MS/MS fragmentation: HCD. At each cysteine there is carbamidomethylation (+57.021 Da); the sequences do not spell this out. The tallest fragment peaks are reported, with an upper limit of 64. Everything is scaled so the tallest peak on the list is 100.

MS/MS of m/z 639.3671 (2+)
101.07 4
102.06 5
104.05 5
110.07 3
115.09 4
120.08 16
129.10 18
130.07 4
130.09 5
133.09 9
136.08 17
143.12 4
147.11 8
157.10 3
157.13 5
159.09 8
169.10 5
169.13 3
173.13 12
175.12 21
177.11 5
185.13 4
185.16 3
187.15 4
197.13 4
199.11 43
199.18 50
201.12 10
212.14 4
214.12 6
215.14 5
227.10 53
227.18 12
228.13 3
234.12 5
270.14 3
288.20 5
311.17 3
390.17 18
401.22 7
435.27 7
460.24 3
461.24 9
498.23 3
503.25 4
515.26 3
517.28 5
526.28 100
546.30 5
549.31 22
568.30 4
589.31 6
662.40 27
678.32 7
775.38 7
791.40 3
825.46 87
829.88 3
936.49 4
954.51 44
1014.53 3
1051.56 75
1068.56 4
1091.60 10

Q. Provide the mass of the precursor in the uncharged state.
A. 1276.720 Da, which is the difference m/z − 1.00728 multiplied by 2.

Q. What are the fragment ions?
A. 102.06 [immonium E] | 120.08 [immonium F] | 136.08 [immonium Y] | 175.12 [y1] | 199.11 [internal PE-CO] | 199.18 [a2] | 227.10 [internal PE] | 227.18 [b2] | 228.13 [internal LN] | 288.20 [y2] | 390.17 [internal PEY] | 435.27 [y3] | 503.25 [internal IPEY] | 517.28 [y8-H2O++] | 526.28 [y8++] | 549.31 [y4] | 662.40 [y5] | 825.46 [y6] | 936.49 [y7-H2O] | 954.51 [y7] | 1051.56 [y8]

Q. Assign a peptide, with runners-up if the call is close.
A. LIPEYLNFIR
Confidence: very strong

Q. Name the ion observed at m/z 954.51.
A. m/z 954.51 corresponds to y7, i.e. the last 7 residues (EYLNFIR), charge 1+.

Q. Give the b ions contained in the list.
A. b2.